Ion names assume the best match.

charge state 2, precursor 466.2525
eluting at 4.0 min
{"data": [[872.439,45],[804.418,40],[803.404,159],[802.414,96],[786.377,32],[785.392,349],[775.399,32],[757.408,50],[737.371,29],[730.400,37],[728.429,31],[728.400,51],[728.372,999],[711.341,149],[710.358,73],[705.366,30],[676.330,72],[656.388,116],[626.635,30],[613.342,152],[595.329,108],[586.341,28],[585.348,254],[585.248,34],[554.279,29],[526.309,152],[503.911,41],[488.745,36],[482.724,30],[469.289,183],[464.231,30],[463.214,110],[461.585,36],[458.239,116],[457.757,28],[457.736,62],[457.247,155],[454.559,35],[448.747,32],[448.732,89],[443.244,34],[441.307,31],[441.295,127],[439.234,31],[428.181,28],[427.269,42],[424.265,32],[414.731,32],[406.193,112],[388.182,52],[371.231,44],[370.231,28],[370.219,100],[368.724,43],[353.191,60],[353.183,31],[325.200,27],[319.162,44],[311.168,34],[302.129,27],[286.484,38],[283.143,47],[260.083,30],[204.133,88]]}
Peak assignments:
| m/z | ion |
|---|---|
| 204.133 | y(2) |
| 302.129 | y(3)-NH3 |
| 319.162 | y(3) |
| 353.191 | b(3)-NH3 |
| 370.219 | b(3) |
| 388.182 | y(4)-H2O |
| 406.193 | y(4) |
| 441.295 | a(4) |
| 457.247 | parent-H2O++ |
| 457.736 | parent-NH3++ |
| 463.214 | y(5) |
| 469.289 | b(4) |
| 526.309 | b(5) |
| 585.348 | a(6) |
| 595.329 | b(6)-H2O |
| 613.342 | b(6) |
| 676.330 | y(7) |
| 710.358 | b(7)-H2O |
| 711.341 | b(7)-NH3 |
| 728.372 | b(7) |
| 775.399 | y(8) |
| 785.392 | b(8) |
Call: RVNVGSDGK
Confidence in the match: secure
Competing matches: none
Formula: C37H66N14O14; Monoisotopic mass: 930.4883 Da; Error: +2.3 ppm; Intensity explained: 65%; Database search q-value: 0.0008; Residues whose order the peaks leave open: none

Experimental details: Derived from Mus musculus. Recorded for this sample: material: pancreas; extract: endogenous peptide extract. These peptides were analyzed without prior protease digestion. Recorded on timsTOF HT.